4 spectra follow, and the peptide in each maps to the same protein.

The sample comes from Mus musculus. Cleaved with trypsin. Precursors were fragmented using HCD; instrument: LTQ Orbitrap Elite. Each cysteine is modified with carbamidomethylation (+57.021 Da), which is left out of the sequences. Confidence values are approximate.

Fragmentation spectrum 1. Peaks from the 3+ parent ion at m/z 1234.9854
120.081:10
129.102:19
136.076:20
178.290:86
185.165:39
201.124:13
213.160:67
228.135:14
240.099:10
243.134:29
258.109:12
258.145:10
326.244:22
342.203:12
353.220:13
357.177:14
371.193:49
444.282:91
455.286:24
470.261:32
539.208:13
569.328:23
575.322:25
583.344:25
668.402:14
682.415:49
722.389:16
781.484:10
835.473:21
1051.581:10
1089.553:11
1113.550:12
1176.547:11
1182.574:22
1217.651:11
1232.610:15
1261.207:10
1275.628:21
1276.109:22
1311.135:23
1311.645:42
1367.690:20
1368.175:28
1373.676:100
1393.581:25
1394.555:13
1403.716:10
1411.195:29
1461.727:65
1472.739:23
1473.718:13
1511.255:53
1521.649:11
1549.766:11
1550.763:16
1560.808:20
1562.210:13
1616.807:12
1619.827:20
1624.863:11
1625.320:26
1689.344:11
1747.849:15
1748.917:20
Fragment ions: 1373.676: y11; 444.282: y4; 213.160: b2; 1461.727: y26²⁺; 1511.255: y27²⁺; 682.415: b6; 371.193: int. LEQ; 1311.645: y23²⁺ M+1; 185.165: a2; 470.261: int. VLEQ; 243.134: int. LE; 1411.195: y25²⁺; 575.322: y5; 583.344: b5; 455.286: b4; 1472.739: y12; 1311.135: y23²⁺; 326.244: b3; 1182.574: y20²⁺; 1275.628: y22²⁺; 835.473: y7; 1560.808: y28²⁺; 136.076: imm Y; 1619.827: y13; 1367.690: y24²⁺; 129.102: y1-H2O; 722.389: y6; 228.135: int. QV; 357.177: int. EQV; 201.124: int. VT; 1113.550: y9; 258.109: int. EQ; 342.203: int. VLE; 1089.553: y18²⁺; 1689.344: y30²⁺; 240.099: int. EQ-H2O; 258.145: int. EK; 781.484: b7; 120.081: imm F
Candidates, best first:
1. LVLEQVVTSIASVADTAEEKFVPYYDLFMPSLK	90%

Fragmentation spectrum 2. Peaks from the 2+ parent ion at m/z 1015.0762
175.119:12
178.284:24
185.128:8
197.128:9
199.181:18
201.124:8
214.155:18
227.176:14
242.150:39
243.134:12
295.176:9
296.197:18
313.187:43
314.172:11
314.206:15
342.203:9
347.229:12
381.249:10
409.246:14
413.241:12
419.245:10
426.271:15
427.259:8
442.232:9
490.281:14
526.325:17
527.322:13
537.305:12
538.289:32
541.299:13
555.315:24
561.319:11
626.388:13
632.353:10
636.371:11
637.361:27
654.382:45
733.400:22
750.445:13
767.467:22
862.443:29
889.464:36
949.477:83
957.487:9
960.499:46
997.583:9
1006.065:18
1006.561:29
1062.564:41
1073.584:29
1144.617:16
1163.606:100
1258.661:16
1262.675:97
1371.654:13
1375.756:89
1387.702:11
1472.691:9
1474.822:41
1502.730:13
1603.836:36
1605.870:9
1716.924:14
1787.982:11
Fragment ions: 1163.606: y11; 1262.675: y12; 1375.756: y13; 949.477: y9; 654.382: b6; 313.187: b3; 1062.564: y10; 1474.822: y14; 242.150: b2; 538.289: b5-NH3; 862.443: y8; 1006.561: precursor-NH3²⁺; 637.361: b6-NH3; 555.315: b5; 733.400: y7; 767.467: b7; 1006.065: precursor-H2O²⁺; 214.155: a2; 426.271: b4; 490.281: y4; 409.246: b4-NH3; 750.445: b7-NH3; 527.322: a5; 626.388: a6; 537.305: b5-H2O; 243.134: int. LE; 413.241: int. ALEV; 175.119: y1; 561.319: y5; 636.371: b6-H2O; 1787.982: y17; 314.172: int. ALE; 632.353: y6; 419.245: y3; 342.203: int. LEV; 295.176: b3-H2O; 185.128: int. LA; 201.124: int. VT
Candidates, best first:
1. QLALEVIVTLSETAAAMLR	99%
Probable co-eluting peptide: LISLTDENALAGNEELTVK (2+, m/z 1015.54): 227.176: b2; 314.206: b3; 347.229: y3; 889.464: y8; 957.487: b9; 960.499: y9; 1073.584: y10; 1144.617: y11; 1258.661: y12; 1387.702: y13; 1502.730: y14

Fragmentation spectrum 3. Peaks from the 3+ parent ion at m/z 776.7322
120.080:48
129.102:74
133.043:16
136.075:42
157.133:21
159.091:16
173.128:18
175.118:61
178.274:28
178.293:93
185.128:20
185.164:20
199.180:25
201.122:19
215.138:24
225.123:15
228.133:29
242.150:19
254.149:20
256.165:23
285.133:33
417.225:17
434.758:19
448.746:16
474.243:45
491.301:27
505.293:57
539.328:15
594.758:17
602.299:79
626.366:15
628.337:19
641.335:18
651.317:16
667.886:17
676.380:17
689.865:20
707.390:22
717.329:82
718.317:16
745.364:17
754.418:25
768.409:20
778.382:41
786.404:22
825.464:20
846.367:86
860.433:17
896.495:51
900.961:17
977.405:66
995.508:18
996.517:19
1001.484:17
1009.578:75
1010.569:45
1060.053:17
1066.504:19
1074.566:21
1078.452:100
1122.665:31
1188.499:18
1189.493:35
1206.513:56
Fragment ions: 1078.452: y9; 846.367: y7; 717.329: y6; 602.299: y5; 1009.578: b9; 977.405: y8; 175.118: y1; 505.293: b9²⁺; 1206.513: y10; 896.495: b8; 120.080: imm F; 474.243: y4; 1189.493: y10-NH3; 285.133: b2; 1122.665: b10; 754.418: b6; 256.165: int. IAA; 157.133: int. IA-CO; 185.128: int. IA; 825.464: b7; 242.150: int. LQ; 641.335: b5; 1188.499: y10-H2O; 417.225: y3; 594.758: y10-H2O²⁺; 676.380: b12²⁺; 448.746: b8²⁺
Candidates, best first:
1. FHEKVIAALLQTMEDQGNQR	99%

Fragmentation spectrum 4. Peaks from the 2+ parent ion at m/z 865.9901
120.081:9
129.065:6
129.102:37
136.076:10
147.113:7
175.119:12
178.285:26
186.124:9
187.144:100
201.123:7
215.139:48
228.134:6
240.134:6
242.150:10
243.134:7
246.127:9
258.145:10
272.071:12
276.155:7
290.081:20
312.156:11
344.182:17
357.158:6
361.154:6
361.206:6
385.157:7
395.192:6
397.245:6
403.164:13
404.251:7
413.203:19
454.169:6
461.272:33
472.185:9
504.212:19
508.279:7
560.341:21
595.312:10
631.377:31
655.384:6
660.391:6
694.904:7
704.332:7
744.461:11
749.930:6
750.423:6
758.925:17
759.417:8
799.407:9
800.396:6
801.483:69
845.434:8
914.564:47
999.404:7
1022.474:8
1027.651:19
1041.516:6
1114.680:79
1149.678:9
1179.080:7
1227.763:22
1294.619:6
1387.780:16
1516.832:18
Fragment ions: 187.144: a2; 1114.680: y11; 801.483: y8; 215.139: b2; 914.564: y9; 129.102: y1-H2O; 461.272: y4; 631.377: y6; 1227.763: y12; 560.341: y5; 290.081: int. EC; 1027.651: y10; 504.212: b4; 1516.832: y14; 344.182: b3; 758.925: y14²⁺; 403.164: int. IEC; 272.071: int. EC-H2O; 744.461: y7; 242.150: int. GLA; 258.145: y2-H2O; 186.124: int. GK; 799.407: b7-H2O; 147.113: y1; 201.123: int. IS; 385.157: int. IEC-H2O; 404.251: y3; 276.155: y2; 704.332: b6; 243.134: int. IE; 228.134: int. AVG; 361.154: int. CIS
Candidates, best first:
1. TIECISLIGLAVGKEK	99%

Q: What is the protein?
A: Importin-5 (Ipo5, Q8BKC5).

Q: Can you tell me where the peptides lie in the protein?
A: QLALEVIVTLSETAAAMLR (277-295), FHEKVIAALLQTMEDQGNQR (438-457), LVLEQVVTSIASVADTAEEKFVPYYDLFMPSLK (507-539), TIECISLIGLAVGKEK (557-572).

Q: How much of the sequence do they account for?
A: 88 of 1097 residues covered (8%).